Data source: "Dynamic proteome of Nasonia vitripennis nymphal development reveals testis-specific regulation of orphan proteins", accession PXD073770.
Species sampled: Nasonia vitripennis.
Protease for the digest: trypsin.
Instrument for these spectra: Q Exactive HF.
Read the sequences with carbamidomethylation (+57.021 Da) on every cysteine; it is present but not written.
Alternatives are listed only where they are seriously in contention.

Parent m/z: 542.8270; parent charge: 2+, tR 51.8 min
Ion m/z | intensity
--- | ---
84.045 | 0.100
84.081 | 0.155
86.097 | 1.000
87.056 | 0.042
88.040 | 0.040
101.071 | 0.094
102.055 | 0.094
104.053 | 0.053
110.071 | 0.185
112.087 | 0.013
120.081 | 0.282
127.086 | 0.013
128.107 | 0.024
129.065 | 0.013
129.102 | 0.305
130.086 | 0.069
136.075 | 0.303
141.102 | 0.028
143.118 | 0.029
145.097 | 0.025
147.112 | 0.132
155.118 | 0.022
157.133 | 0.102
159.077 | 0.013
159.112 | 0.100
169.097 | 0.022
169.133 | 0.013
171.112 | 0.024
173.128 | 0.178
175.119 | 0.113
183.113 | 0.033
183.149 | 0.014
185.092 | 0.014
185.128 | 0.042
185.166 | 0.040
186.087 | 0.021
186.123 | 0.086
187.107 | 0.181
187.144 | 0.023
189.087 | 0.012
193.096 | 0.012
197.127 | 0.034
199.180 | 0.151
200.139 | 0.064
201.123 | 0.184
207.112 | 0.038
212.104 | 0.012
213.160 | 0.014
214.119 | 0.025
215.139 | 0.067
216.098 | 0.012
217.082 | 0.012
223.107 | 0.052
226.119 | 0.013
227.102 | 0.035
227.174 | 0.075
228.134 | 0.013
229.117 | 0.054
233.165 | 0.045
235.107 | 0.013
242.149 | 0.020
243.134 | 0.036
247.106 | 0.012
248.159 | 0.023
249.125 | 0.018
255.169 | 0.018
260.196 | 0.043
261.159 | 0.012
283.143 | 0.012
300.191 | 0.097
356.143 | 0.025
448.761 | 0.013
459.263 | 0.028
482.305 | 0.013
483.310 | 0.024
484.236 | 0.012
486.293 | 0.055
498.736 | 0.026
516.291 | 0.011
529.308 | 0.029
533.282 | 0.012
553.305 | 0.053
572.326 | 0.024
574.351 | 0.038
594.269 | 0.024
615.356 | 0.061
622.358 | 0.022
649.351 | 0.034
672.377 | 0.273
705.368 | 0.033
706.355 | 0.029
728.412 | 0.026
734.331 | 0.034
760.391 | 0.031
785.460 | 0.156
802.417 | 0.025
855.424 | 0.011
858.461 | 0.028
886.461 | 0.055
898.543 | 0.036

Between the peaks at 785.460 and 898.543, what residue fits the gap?
Spacing 113.083 -> leucine or isoleucine (L/I), residue mass 113.084.

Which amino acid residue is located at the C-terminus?
Arginine, i.e. R.

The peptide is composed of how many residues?
Peptide length = 11 residues.

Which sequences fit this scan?
SVILGGVANVR (confident, 99%)

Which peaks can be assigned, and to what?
{"175.119": "y1", "459.263": "y4", "615.356": "y6", "672.377": "y7", "785.460": "y8", "898.543": "y9", "187.107": "b2", "300.191": "b3", "169.097": "b2-18", "159.112": "a2", "214.119": "GGV internal", "228.134": "LGG internal", "86.097": "imm L/I", "87.056": "imm N", "112.087": "imm R-17"}